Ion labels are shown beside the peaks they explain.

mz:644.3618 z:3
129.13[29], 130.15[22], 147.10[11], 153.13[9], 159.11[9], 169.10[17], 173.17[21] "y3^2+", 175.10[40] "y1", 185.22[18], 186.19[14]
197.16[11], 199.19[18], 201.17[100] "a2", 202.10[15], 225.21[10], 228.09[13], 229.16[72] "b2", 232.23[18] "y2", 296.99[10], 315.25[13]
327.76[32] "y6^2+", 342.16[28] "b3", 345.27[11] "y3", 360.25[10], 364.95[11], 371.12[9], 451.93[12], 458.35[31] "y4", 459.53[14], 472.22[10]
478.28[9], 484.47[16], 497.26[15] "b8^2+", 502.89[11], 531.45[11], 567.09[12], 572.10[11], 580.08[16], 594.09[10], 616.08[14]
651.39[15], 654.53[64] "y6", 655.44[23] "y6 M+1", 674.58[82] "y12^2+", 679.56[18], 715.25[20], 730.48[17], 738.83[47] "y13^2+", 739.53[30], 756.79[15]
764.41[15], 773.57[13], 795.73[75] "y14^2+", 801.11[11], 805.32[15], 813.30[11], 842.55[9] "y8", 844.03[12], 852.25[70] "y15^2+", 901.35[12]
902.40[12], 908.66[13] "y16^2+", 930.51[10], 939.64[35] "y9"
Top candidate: DLLLEHRDPSTPVIIGR - 99%
Matched intensity: 56% | Bonds covered: 12 of 16 | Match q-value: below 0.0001 | Source protein: Cobalamin biosynthesis protein cobIJ (MSMEG_3873, A0QZ26) | Species: Mycolicibacterium smegmatis | Neutral mass: 1930.064 Da | Order taken from the database: H6-D8, S10-T11, P12-V13

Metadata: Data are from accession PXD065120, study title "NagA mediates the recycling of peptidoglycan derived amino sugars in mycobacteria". The sample is from Mycolicibacterium smegmatis. Sample details: material: whole cells; medium: Middlebrook 7H9; time: mid-exponential phase (OD600 0.8); genotype: wild type. Digestion was done with trypsin. Instrument used: Orbitrap Fusion. Fragment masses are of low resolution, good to about 0.5 m/z.